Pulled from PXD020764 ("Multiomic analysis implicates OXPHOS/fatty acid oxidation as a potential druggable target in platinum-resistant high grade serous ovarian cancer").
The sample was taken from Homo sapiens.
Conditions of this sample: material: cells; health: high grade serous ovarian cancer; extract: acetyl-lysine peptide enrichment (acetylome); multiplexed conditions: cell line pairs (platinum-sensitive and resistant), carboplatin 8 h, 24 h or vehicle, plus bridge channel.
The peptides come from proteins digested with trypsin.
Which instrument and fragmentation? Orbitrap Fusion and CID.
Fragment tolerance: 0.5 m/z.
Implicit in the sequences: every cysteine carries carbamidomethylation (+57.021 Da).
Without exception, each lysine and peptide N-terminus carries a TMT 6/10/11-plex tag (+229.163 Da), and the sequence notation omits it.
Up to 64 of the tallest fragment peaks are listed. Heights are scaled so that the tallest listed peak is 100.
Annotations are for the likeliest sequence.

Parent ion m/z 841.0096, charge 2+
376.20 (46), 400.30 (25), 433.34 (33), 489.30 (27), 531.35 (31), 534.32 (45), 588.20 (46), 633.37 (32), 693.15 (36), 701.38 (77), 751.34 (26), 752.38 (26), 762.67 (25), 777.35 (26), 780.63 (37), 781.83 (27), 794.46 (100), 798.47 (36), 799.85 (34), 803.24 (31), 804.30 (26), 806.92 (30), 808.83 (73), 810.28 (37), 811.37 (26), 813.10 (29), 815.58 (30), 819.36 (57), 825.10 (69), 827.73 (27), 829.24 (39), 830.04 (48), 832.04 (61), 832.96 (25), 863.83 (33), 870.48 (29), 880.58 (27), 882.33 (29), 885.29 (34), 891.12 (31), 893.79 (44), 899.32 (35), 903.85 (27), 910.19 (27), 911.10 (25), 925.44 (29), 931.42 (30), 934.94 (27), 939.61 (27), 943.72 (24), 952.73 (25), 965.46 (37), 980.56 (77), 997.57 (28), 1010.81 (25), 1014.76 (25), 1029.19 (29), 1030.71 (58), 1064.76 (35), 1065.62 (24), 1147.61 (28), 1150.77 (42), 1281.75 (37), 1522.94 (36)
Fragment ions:
376.20	y1 +K
433.34	y2 +G
534.32	y3 +T
633.37	y4 +V
980.56	y7 +FSL
1150.77	y9 +GI
1281.75	y10 +M
400.30	b2 +AV
531.35	b3 +M
588.20	b4 +G
701.38	b5 +I
1147.61	b9
832.04	parent-H2O 2+
Likeliest peptide: AVMGIFSLVTGK (firm, 99%)
PTMs: only the fixed ones
Theoretical neutral mass: 1680.0050 Da
Precursor mass error: -0.2 ppm
Matched intensity: 25%
Bonds covered: 8 of 11
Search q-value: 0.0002
Protein match: Glutamine-dependent NAD(+) synthetase (NADSYN1, Q6IA69)
Neutral mass: 1680.005 Da
Residues whose order the peaks leave open: A1-V2, F6-L8